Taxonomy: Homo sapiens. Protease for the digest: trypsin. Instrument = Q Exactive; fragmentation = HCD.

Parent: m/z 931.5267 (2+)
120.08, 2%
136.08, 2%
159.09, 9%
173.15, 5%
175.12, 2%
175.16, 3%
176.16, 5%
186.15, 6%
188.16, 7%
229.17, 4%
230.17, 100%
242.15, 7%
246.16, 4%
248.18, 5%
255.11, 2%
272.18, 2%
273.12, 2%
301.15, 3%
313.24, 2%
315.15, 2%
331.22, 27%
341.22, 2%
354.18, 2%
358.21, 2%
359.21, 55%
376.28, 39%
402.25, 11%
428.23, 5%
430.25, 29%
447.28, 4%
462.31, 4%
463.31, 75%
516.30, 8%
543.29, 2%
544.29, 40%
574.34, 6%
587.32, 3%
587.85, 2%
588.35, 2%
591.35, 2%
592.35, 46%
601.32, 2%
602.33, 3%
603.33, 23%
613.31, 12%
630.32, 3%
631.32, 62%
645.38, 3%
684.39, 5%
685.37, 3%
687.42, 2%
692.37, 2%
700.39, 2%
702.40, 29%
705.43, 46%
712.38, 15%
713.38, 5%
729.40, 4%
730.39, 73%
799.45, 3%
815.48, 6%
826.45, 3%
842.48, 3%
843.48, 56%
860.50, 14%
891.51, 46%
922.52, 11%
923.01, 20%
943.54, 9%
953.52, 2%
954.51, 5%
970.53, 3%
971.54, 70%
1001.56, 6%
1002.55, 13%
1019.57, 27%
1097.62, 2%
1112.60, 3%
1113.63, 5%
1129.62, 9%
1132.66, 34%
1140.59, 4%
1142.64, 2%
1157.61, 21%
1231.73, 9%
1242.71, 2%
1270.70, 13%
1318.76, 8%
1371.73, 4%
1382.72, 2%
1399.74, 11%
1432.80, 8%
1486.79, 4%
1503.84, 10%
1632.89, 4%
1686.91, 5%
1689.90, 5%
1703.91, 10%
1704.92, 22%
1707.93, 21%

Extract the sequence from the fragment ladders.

Precursor neutral mass is 1861.039 Da (m/z 931.5267, charge state 2+).

From the C-terminus, the y series, with water plus one proton (19.018) as its origin:
y1 376.28: +357.26 = K(+229.16)
y2 463.31: +87.03 = S
y3 592.35: +129.04 = E
y4 705.43: +113.08 = L/I
y5 891.51: +186.08 = W
y6 1019.57: +128.06 = Q
y7 1132.66: +113.09 = L/I
y8 1231.73: +99.07 = V
y9 1318.76: +87.03 = S
y10 1432.80: +114.04 = N
y11 1503.84: +71.04 = A
Delta mass, final y ion to intact peptide (MH+): 358.21 = E with the terminal +229.16

Starting from a proton (1.007), the b series reads from the N-terminus:
b1 359.21: +358.20 = E with the terminal +229.16
b2 430.25: +71.04 = A
b3 544.29: +114.04 = N
b4 631.32: +87.03 = S
b5 730.39: +99.07 = V
b6 843.48: +113.09 = L/I
b7 971.54: +128.06 = Q
b8 1157.61: +186.07 = W
b9 1270.70: +113.09 = L/I
b10 1399.74: +129.04 = E
Final b -> MH+ less water: 444.30 = a gap that could be K(+229.16) + S

With a calculated mass of 1861.035 Da, (tmt)-EANSVLQWLESK(tmt) is the matched peptide. Telling L from I takes more than these masses.

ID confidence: 99%
Marked peaks: {"159.09": "immonium W", "230.17": "cleaved tag", "242.15": "int LQ", "255.11": "int ANS-H2O", "273.12": "int ANS", "301.15": "int NSV", "315.15": "int QW", "331.22": "a1", "341.22": "int VLQ", "359.21": "b1", "376.28": "y1", "402.25": "a2", "428.23": "int LQW", "430.25": "b2", "463.31": "y2", "516.30": "a3", "544.29": "b3", "574.34": "y3-H2O", "592.35": "y3", "603.33": "a4", "613.31": "b4-H2O", "631.32": "b4", "687.42": "y4-H2O", "702.40": "a5", "705.43": "y4", "712.38": "b5-H2O", "730.39": "b5", "815.48": "a6", "826.45": "b6-NH3", "843.48": "b6", "891.51": "y5", "922.52": "p-H2O++", "923.01": "p-NH3++", "943.54": "a7", "953.52": "b7-H2O", "954.51": "b7-NH3", "971.54": "b7", "1001.56": "y6-H2O", "1002.55": "y6-NH3", "1019.57": "y6", "1129.62": "a8", "1132.66": "y7", "1140.59": "b8-NH3", "1157.61": "b8", "1231.73": "y8", "1242.71": "a9", "1270.70": "b9", "1318.76": "y9", "1382.72": "b10-NH3", "1399.74": "b10", "1432.80": "y10", "1503.84": "y11"}